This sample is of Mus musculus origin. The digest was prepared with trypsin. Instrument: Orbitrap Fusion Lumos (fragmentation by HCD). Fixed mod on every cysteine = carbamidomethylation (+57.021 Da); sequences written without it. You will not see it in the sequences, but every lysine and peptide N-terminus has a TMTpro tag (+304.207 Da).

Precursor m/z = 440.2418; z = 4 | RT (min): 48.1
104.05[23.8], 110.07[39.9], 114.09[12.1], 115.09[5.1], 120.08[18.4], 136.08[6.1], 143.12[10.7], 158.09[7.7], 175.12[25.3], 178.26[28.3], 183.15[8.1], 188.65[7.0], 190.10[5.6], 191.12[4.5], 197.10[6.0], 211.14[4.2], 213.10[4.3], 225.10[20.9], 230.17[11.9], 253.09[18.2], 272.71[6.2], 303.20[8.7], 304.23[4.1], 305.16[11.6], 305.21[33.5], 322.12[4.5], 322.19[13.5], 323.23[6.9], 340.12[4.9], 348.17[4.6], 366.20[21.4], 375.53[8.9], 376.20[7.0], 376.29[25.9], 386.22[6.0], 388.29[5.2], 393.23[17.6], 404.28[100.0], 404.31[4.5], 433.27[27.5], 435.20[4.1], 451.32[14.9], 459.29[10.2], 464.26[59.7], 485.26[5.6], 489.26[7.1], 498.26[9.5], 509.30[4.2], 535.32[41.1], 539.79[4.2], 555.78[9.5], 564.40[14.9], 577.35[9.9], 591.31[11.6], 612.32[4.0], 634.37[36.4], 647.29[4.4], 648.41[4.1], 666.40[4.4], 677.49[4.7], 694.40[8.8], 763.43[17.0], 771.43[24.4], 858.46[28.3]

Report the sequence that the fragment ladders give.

The precursor m/z of 440.2418 at charge 4+ translates to a neutral mass of 1756.938 Da.

Reading from the C-terminal end, the y series starts at water plus a proton (19.018):
y1 175.12: +156.10 = R
y2 322.19: +147.07 = F
y3 393.23: +71.04 = A
y4 464.26: +71.03 = A
y5 577.35: +113.09 = L/I
y6 634.37: +57.02 = G
y7 771.43: +137.06 = H
y8 858.46: +87.03 = S
Step from the final y ion to the whole peptide (MH+): 899.49 = an unread stretch

b-ion series, N-terminus onward, starting at 1.007 (a proton):
b1 404.28: +403.27 = V with the terminal +304.21
b2 535.32: +131.04 = M
b3 648.41: +113.09 = L/I
b4 763.43: +115.02 = D

From b 763.43, y 858.46 and the neutral mass: 137.06 = H

With a calculated mass of 1756.937 Da, VMLDHSHGLAAFR is the matched peptide. Note that the steps do not separate L from I.

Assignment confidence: very strong
Peak annotations:
104.05 → imm M
110.07 → imm H
120.08 → imm F
158.09 → y1-NH3
175.12 → y1
197.10 → int. HS-CO
225.10 → int. HS
253.09 → int. DH
305.16 → y2-NH3
305.21 → tag ion
322.12 → int. DHS-H2O
322.19 → y2
340.12 → int. DHS
375.53 → b7 3+
376.20 → y3-NH3
376.29 → a1
386.22 → y7 2+
393.23 → y3
404.28 → b1
464.26 → y4
485.26 → b6-H2O 2+
489.26 → y9-H2O 2+
498.26 → y9 2+
535.32 → b2
555.78 → y10 2+
577.35 → y5
591.31 → b8 2+
612.32 → y11 2+
634.37 → y6
648.41 → b3
763.43 → b4
771.43 → y7
858.46 → y8